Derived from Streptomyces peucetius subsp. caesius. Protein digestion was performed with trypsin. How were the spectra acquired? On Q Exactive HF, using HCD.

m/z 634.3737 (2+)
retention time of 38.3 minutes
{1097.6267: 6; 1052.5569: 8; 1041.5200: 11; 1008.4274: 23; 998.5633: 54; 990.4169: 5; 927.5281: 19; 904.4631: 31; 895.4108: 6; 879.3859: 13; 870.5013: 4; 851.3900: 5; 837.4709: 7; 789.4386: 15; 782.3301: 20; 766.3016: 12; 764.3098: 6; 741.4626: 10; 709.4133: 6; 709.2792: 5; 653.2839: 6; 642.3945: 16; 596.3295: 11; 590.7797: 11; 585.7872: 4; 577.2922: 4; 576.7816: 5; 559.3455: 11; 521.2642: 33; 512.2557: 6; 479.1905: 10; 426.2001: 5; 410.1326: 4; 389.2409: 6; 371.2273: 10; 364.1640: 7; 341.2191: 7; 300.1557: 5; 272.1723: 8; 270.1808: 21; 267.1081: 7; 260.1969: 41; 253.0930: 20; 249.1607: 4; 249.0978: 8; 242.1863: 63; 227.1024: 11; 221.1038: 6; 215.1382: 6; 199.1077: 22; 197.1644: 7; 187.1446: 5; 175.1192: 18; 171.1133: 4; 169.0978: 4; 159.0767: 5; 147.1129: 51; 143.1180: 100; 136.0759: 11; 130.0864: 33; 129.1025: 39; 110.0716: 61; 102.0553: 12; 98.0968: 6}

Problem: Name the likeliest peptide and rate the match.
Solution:
#1 [Carbamidomethyl]-IVAGEVPATVVR, fairly high, 85%
#2 something else, very low, 15%

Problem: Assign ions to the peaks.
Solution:
imm E	102.0553
a1	143.1180
b1	171.1133
y1	175.1192
a2	242.1863
b2	270.1808
b3	341.2191
internal ATVV	371.2273
y6	642.3945
y7	741.4626
y8	870.5013
y9	927.5281
y10	998.5633
y11	1097.6267

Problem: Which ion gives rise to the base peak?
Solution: m/z 143.1180 is a1: the first residue (I), charge 1+, minus CO.

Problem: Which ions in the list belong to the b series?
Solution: b1, b2 and b3.